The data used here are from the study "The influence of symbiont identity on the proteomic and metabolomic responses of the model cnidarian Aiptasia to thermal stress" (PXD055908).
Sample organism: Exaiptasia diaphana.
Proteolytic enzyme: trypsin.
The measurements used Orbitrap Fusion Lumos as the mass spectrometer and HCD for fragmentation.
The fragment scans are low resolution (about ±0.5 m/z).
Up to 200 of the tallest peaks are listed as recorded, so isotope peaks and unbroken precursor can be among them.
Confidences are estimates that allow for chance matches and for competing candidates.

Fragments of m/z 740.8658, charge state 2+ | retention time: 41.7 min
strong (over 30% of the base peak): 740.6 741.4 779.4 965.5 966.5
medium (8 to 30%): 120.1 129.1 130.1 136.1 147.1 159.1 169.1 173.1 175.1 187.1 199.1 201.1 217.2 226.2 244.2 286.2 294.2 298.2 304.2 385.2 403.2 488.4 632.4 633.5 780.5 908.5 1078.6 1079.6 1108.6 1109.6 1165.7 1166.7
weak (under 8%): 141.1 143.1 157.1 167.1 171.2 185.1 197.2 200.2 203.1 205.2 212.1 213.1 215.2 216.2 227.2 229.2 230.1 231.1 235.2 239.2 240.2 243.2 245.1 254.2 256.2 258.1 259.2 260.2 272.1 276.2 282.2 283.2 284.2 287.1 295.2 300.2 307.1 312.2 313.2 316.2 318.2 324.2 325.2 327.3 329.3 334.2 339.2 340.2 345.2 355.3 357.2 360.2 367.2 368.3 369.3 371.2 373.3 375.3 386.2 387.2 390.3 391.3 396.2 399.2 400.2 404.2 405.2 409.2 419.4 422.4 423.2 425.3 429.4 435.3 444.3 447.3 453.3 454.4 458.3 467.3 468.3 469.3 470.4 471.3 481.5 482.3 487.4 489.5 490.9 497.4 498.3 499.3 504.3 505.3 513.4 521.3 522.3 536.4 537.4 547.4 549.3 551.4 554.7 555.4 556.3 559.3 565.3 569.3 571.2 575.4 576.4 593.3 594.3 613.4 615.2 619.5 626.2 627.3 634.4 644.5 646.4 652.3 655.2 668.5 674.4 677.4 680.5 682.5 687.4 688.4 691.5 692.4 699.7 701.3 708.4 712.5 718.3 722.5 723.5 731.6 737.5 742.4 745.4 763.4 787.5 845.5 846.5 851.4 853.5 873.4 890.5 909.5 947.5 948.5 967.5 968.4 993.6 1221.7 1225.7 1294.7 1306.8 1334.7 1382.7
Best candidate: VSESIGEFGATVER
Confidence in the match: high
PTMs: none
Molecular formula: C63H101N17O24
Calculated monoisotopic mass: 1479.7205 Da
Mass error: -2.4 ppm
Backbone bonds with an ion: 10 of 13
Neutral mass: 1479.717 Da
Fragment ions: 175.1 -> y1, 304.2 -> y2, 504.3 -> y4, 575.4 -> y5, 632.4 -> y6, 779.4 -> y7, 908.5 -> y8, 965.5 -> y9, 1165.7 -> y11, 1294.7 -> y12, 187.1 -> b2, 316.2 -> b3, 286.2 -> y2-H2O, 890.5 -> y8-H2O, 947.5 -> y9-H2O, 169.1 -> b2-H2O, 298.2 -> b3-H2O, 498.3 -> b5-H2O, 159.1 -> a2, 375.3 -> a4, 488.4 -> a5, 385.2 -> b4-H2O or y3-H2O, 403.2 -> b4 or y3, 1078.6 -> y10 or b11, 120.1 -> Imm-F, 633.5 -> y6 M+1, 780.5 -> y7 M+1, 909.5 -> y8 M+1, 966.5 -> y9 M+1, 1166.7 -> y11 M+1